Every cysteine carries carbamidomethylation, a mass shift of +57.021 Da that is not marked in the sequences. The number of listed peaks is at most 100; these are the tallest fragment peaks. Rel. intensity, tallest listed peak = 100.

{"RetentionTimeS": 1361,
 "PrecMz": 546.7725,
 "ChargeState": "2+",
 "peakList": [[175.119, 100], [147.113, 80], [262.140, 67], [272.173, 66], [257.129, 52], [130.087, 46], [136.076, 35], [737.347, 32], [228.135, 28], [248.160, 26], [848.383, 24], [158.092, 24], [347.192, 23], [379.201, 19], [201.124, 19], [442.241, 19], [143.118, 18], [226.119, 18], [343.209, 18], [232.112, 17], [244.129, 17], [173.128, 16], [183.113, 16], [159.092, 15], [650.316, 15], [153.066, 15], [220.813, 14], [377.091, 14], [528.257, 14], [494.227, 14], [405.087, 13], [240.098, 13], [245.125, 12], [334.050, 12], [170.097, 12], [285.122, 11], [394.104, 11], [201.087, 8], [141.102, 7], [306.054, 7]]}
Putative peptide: GAVQSGVDMTK - confident, 99%
Mods: none
Molecular formula: C44H77N13O17S
Calculated monoisotopic mass: 1091.5281 Da
Precursor error: +2.1 ppm
Precursor neutral mass: 1091.530 Da
Stretches of unproven order: G1-V3, G6-V7
What each peak is: 147.113 = y1, 130.087 = y1-NH3, 737.347 = y7, 228.135 = b3, 248.160 = y2, 848.383 = y8-NH3, 379.201 = y3, 226.119 = internal-SGV-H2O, 244.129 = internal-SGV, 650.316 = y6, 494.227 = y4

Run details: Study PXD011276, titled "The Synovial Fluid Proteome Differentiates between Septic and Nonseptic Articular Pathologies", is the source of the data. The sample is from Equus caballus. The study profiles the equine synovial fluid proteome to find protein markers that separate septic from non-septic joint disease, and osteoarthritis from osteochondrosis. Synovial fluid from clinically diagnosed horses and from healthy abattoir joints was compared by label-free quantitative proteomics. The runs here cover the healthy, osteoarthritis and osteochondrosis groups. Recorded for this sample: material: synovial fluid; health: healthy; collection: post mortem, abattoir; extract: ProteoMiner low-abundance protein enrichment, on-bead tryptic digest. The peptides result from digestion with trypsin. What were the spectra measured on? Q Exactive.